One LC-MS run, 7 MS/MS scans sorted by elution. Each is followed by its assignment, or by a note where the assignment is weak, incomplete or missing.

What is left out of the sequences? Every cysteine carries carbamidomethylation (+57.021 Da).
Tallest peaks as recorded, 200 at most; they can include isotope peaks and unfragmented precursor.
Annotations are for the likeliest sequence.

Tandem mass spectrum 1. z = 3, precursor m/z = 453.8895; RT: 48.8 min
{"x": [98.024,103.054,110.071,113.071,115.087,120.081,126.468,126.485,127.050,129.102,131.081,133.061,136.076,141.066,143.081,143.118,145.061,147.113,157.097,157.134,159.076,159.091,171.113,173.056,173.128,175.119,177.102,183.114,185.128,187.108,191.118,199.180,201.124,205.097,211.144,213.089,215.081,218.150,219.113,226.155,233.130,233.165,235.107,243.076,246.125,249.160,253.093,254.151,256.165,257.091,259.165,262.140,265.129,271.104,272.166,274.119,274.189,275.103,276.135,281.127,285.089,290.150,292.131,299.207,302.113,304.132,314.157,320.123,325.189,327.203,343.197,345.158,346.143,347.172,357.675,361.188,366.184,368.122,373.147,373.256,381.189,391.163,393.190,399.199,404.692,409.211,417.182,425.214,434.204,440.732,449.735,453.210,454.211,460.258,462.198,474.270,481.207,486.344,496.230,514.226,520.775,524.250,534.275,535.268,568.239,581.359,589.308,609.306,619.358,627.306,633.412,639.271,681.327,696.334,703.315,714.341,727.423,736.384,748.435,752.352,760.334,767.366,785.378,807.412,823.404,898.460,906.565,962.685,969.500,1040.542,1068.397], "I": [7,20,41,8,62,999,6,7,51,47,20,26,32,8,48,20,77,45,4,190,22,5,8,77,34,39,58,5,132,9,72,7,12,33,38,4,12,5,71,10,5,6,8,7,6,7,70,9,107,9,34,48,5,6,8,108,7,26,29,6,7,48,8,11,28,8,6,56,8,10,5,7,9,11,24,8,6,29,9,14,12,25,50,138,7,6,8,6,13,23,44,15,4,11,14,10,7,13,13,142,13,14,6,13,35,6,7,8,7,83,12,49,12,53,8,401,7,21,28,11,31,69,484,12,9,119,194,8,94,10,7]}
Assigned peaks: no ion series assigned
Interpretation: no confident match

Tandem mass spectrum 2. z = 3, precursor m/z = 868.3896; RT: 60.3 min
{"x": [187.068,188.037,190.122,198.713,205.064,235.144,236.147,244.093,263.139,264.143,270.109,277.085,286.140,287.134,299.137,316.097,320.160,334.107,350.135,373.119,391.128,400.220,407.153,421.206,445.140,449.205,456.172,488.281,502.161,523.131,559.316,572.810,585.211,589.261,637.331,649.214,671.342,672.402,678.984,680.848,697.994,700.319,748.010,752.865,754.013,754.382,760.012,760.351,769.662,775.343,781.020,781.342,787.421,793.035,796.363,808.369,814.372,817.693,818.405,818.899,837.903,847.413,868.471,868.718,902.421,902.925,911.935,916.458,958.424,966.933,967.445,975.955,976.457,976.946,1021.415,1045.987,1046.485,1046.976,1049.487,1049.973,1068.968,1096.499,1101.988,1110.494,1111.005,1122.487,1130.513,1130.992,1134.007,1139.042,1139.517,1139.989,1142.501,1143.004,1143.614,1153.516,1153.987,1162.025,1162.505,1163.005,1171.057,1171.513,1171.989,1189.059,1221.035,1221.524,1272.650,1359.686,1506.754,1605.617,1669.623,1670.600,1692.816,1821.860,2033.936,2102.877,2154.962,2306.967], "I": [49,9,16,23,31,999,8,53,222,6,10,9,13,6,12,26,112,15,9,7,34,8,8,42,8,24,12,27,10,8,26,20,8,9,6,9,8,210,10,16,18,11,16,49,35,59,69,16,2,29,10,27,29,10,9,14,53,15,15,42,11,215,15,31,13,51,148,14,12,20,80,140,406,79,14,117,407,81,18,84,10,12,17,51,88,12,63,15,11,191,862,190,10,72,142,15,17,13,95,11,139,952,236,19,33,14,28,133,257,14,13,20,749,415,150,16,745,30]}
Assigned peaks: no ion series assigned
Interpretation: unassigned

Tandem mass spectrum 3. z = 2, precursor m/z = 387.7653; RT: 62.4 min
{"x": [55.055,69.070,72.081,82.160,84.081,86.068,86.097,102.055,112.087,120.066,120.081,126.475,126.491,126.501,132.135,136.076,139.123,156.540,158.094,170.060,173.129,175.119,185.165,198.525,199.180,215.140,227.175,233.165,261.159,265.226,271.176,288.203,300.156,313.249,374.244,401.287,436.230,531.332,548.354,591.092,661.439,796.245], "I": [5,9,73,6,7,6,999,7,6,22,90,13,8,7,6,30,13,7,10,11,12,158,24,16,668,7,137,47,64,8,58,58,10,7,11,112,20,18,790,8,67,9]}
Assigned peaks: no ion series assigned
Interpretation: no confident match

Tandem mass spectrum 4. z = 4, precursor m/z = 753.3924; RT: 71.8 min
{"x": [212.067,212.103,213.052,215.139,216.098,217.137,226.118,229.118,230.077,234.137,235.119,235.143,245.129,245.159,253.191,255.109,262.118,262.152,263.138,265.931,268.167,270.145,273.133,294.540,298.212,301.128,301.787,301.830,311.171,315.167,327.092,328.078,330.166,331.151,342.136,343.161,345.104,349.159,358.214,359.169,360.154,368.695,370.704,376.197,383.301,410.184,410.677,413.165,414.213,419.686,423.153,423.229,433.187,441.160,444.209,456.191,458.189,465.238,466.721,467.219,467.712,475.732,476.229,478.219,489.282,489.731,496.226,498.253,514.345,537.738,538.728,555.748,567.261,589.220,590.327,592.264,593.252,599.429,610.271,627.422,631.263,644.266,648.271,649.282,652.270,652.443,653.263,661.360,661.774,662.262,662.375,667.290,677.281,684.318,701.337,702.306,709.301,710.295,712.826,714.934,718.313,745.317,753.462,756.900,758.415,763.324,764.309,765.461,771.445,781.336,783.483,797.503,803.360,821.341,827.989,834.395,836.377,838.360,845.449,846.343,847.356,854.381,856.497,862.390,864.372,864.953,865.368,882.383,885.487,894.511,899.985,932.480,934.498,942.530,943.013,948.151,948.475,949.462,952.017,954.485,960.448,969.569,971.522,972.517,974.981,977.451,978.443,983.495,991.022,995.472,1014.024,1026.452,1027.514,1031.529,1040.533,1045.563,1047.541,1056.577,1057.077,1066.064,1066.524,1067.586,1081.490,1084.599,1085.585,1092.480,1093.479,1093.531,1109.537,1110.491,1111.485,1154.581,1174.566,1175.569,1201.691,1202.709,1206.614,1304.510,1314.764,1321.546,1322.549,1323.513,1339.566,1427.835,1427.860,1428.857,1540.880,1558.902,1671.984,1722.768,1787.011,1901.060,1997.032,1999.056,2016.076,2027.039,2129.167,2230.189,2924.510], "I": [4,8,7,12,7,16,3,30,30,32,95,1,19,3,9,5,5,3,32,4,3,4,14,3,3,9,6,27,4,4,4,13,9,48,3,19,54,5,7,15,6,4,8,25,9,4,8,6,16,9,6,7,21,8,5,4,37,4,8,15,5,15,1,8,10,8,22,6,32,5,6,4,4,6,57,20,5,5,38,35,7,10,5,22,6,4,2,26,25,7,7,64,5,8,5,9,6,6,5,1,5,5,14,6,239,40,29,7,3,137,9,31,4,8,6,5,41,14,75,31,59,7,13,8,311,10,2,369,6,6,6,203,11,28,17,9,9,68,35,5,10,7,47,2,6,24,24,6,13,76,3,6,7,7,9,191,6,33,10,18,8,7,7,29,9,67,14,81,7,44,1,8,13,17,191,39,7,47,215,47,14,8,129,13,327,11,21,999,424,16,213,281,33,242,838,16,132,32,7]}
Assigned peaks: no ion series assigned
Interpretation: no confident match

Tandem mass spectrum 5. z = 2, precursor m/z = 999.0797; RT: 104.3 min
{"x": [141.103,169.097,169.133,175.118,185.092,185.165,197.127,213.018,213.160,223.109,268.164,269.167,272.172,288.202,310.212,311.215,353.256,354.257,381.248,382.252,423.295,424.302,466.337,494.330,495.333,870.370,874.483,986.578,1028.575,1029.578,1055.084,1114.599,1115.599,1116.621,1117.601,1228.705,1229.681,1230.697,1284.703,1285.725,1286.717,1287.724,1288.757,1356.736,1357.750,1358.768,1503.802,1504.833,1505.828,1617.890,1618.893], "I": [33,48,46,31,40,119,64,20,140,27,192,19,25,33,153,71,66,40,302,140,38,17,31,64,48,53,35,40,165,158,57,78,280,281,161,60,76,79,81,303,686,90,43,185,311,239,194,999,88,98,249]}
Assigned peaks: no ion series assigned
Interpretation: unidentified

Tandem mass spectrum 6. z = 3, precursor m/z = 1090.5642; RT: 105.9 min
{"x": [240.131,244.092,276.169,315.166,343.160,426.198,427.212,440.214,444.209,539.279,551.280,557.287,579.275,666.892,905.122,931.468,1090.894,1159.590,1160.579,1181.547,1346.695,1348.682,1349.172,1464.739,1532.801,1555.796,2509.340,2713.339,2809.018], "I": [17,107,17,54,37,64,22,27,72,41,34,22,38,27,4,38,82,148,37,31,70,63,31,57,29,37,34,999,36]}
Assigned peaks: no ion series assigned
Interpretation: unknown

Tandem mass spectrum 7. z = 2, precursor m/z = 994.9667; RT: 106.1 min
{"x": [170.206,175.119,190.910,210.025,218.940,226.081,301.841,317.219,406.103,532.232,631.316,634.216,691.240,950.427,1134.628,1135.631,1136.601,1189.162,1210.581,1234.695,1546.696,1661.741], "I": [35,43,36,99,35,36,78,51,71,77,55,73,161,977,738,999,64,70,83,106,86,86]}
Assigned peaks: no ion series assigned
Interpretation: unassigned

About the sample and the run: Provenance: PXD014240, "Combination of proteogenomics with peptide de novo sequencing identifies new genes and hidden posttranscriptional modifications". Sampled organism(s): Sordaria macrospora. Experimental condition: strain: R19027 (wild type); genotype: wild type; genome: PRJNA391581; material: mycelium; time: 7 days; medium: BMM liquid medium; method: trypsin digestion, pH 8. Proteins were cut into peptides with trypsin.